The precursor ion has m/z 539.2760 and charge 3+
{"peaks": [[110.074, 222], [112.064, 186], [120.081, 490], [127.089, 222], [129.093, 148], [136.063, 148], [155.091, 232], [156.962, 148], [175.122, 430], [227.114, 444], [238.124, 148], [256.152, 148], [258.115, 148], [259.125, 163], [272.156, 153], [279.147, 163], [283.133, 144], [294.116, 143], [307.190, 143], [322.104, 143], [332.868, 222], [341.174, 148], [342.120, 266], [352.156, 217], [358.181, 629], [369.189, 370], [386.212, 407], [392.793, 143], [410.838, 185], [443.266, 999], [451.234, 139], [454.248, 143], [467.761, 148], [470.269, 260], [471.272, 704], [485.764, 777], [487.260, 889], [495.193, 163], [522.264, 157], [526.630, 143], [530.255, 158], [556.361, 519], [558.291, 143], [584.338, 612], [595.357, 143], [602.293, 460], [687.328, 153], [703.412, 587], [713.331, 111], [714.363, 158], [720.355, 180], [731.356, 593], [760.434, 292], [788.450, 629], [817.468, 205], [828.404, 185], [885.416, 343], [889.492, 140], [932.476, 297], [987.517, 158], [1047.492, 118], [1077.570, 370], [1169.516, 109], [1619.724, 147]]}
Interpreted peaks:
y1 +R: 175.122
y3 +PN: 386.212
y4 +T: 487.260
y5 +D: 602.293
y7 +PE: 828.404
y8 +G: 885.416
b3 +SRN: 358.181
b4 +L: 471.272
b7 +LFG: 788.450
y3-NH3: 369.189
y6-H2O: 713.331
b2-NH3: 227.114
b4-NH3: 454.248
imm. F: 120.081
Proposed sequence: SRNLLFGPEDTPNR
P(correct): 99%
Modified residues: none
Monoisotopic mass: 1614.8114 Da
Share of listed intensity explained: 34%
Bonds covered: 8 of 13
Precursor neutral mass: 1614.806 Da
Order not fixed by the main ion series: S1-N3, L5-F6, P8-E9, P12-N13

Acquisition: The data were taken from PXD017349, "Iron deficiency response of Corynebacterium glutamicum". The origin of the sample is Corynebacterium glutamicum ATCC 13032. Sample details: strain: ATCC 13032; genotype: wild type; material: cells; medium: glucose minimal medium; time: late exponential phase; treatment: regular iron; dose: 36 µM iron. The protease here was trypsin. The peptides were measured on TripleTOF 6600.